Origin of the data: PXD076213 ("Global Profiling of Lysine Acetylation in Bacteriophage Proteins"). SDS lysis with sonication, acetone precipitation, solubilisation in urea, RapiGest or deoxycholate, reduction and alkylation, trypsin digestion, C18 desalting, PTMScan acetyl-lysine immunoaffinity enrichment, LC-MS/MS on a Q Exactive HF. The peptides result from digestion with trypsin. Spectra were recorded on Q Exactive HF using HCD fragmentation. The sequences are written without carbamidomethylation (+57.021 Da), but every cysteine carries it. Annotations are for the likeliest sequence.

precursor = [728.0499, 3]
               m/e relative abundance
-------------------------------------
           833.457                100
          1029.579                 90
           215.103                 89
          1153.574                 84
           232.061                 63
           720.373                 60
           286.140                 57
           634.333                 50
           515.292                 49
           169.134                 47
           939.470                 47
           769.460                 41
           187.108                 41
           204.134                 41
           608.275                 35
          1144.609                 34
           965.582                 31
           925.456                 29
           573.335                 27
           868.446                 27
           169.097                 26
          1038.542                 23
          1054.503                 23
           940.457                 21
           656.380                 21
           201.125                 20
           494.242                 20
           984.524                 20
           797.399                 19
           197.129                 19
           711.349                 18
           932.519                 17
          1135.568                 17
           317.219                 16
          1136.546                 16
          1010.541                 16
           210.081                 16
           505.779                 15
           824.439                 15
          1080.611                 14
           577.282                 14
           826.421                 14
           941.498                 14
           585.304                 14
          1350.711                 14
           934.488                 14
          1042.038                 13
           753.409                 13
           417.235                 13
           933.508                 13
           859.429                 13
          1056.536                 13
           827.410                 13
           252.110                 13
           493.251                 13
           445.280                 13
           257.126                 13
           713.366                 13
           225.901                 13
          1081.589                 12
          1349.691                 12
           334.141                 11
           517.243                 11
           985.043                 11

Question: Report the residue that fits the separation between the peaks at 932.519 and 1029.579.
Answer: Taking the difference yields 97.060, in agreement with proline (P), residue mass 97.053.

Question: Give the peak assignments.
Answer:
833.46	y7
1029.58	y9
215.10	b2
1153.57	b10
720.37	y6
286.14	b3
515.29	y9++
169.13	internal PV-CO
769.46	y7-CH4SO
187.11	a2
204.13	y2
1144.61	y10
965.58	y9-CH4SO
925.46	b8
573.34	y5
1038.54	b9
984.52	y17++
797.40	b7
197.13	internal PV
932.52	y8
1135.57	b10-H2O
317.22	y3
1136.55	b10-NH3
1010.54	a9
1080.61	y10-CH4SO
577.28	b10++
585.30	internal PVLM[Oxidation]Q
1042.04	y18++
417.24	y7++
252.11	internal NH
493.25	internal LNHQ
445.28	y4
257.13	internal QQ
713.37	internal PVLM[Oxidation]QQ
1349.69	b12
334.14	internal DAF
517.24	internal LM[Oxidation]QQ

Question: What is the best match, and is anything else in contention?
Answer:
1) VDAFLNHQIDPVLM[Oxidation]QQIGK [almost certain, 99%]

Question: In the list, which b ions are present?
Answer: b2, b3, b7, b8, b9, b10 and b12.

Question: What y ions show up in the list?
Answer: y2, y3, y4, y5, y6, y7, y8, y9, y10, y17 and y18.